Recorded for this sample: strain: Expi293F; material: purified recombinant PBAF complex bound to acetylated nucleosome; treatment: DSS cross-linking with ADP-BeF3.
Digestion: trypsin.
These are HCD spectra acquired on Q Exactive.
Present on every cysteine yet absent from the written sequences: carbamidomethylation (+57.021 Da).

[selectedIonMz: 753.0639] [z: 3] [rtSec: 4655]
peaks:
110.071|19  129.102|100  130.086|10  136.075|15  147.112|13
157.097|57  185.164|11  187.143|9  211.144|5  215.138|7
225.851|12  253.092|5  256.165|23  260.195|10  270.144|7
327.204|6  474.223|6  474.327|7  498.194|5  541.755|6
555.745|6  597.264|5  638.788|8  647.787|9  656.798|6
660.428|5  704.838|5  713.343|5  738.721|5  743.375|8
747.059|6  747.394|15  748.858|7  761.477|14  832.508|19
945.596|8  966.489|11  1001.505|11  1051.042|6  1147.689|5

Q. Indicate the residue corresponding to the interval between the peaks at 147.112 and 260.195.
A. The peaks are 113.083 apart, matching leucine or isoleucine (L/I) with residue mass 113.084.

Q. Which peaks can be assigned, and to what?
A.
* 110.071 = imm H
* 129.102 = a1
* 130.086 = y1-NH3
* 136.075 = imm Y
* 147.112 = y1
* 157.097 = b1
* 187.143 = y3++
* 215.138 = internal-TL
* 253.092 = internal-HD
* 256.165 = b2
* 260.195 = y2
* 327.204 = b3
* 474.223 = b9++
* 474.327 = y4
* 555.745 = b10++
* 597.264 = b11-H2O++
* 647.787 = b12-H2O++
* 656.798 = b12++
* 660.428 = y6
* 713.343 = b13++
* 747.059 = precursor-H2O+++
* 747.394 = precursor-NH3+++
* 748.858 = b14++
* 761.477 = y7
* 832.508 = y8
* 945.596 = y9
* 1001.505 = y19++
* 1051.042 = y20++
* 1147.689 = y11

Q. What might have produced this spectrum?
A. [Carbamyl]-IVASSHDHGYTTLATSVTLLK 0.90

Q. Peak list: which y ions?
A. y1, y2, y3, y4, y6, y7, y8, y9, y11, y19 and y20.

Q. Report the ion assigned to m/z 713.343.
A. m/z 713.343 = b13++; the first 13 residues (IVASSHDHGYTTL), charge 2+.

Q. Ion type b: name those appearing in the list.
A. b1, b2, b3, b9, b10, b12, b13 and b14.